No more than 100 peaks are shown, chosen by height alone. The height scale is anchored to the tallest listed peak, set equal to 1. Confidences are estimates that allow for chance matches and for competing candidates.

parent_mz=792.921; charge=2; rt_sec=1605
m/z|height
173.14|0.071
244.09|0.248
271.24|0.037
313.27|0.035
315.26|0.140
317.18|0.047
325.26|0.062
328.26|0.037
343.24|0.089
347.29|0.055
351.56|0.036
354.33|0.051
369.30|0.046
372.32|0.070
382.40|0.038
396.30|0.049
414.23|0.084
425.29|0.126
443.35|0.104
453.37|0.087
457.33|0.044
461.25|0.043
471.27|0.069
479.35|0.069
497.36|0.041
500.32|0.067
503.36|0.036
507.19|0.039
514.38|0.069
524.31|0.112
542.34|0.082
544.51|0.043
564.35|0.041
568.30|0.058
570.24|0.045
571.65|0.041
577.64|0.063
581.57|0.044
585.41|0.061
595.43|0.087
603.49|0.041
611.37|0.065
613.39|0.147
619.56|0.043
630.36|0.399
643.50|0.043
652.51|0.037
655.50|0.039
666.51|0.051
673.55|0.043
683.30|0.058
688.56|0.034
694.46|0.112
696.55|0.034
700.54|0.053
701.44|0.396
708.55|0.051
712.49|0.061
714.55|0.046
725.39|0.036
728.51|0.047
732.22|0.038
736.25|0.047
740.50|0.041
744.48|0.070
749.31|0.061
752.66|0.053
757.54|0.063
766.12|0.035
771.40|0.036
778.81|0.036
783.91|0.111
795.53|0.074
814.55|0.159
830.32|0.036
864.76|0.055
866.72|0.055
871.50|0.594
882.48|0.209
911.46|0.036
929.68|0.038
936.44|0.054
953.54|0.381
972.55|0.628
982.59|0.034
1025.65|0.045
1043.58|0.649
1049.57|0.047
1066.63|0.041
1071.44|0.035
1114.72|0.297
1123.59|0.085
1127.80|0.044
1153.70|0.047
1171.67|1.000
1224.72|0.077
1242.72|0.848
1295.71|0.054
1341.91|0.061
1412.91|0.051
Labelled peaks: 347.29 y3; 630.36 y6; 701.44 y7; 814.55 y8; 871.50 y9; 972.55 y10; 1043.58 y11; 1114.72 y12; 1171.67 y13; 1242.72 y14; 173.14 b2; 244.09 b3; 343.24 b4; 414.23 b5; 471.27 b6; 542.34 b7; 613.39 b8; 714.55 b9; 771.40 b10; 1025.65 y11-18; 1153.70 y13-18; 1224.72 y14-18; 325.26 b4-18; 396.30 b5-18; 453.37 b6-18; 524.31 b7-18; 595.43 b8-18; 315.26 a4; 443.35 a6; 514.38 a7; 585.41 a8; 783.91 precursor-18^2
Potential peptides:
* TAAVAGAATGIAPGETAR (99%)
PTMs: none; Theoretical neutral mass: 1583.8267 Da; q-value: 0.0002; Observed mass: 1583.827 Da; Residues the ladder does not order: T1-A2, P13-E15, T16-R18

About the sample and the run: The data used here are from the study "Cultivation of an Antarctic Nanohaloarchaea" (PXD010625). Sample details: run type: fraction series; organism: Candidatus Nanohaloarchaeum antarcticus with Halorubrum lacusprofundi (enrichment co-culture); material: cells (whole cell protein extract); extract: SDS-PAGE gel slice, in-gel trypsin digest; fraction: gel slice 95-175 kDa. The digest was prepared with trypsin. The instrument used was Orbitrap Fusion Lumos. MS2 resolution: low (0.5 m/z tolerance).